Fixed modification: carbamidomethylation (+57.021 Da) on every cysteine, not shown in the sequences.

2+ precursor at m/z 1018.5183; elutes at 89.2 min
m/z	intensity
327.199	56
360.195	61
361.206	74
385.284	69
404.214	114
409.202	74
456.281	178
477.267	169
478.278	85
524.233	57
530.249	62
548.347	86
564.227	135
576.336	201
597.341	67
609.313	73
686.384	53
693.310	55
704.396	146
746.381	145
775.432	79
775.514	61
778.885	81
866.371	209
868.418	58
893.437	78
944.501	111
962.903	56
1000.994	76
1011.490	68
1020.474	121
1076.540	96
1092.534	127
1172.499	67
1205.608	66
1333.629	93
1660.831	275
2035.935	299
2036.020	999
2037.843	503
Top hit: YTLVVQAADMLGEGLAGEAK [0.90]
Calculated monoisotopic mass: 2035.0296 Da; Matched intensity: 39%; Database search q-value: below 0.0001; Source protein: Cadherin domain-containing protein (A0A8C9ZDM0); Location: 216-235; Order taken from the database: Y1-V4, A8-M10, G12-A16, G17-K20
Marked peaks: VVQ internal (327.199), y4 (404.214), b4 (477.267), b5 (576.336), b6-H2O (686.384), b6 (704.396), b7 (775.432), y10 (944.501), b10 (1092.534), b11 (1205.608), parent (2036.020)

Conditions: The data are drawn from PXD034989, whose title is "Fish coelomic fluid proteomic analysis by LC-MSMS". For digestion, trypsin was used. The instrument in this experiment was timsTOF Pro.